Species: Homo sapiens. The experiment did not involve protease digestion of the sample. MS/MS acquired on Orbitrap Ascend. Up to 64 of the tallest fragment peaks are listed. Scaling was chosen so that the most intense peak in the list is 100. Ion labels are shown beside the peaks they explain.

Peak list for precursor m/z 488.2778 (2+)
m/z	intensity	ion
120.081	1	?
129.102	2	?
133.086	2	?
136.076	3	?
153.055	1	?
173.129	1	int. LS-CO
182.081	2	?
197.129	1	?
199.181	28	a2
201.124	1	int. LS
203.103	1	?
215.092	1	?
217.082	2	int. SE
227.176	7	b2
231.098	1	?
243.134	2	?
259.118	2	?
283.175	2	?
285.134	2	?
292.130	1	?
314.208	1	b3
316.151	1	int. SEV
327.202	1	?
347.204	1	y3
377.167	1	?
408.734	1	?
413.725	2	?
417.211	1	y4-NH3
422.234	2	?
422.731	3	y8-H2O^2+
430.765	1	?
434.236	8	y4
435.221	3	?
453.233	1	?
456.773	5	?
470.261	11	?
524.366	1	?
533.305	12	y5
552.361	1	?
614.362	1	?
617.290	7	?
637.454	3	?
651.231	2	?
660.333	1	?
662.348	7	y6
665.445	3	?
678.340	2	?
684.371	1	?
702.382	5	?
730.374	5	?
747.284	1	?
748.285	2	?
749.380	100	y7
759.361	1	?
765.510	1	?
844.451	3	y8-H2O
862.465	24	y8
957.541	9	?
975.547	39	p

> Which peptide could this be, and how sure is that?
1. ILSEVSTRA | confident, 99%

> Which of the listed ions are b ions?
b2 and b3.

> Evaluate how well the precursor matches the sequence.
The expected m/z is 488.2771, making the error +1.4 ppm.

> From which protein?
Cytoplasmic dynein 1 light intermediate chain 2 (DYNC1LI2, O43237), residues 39 to 47.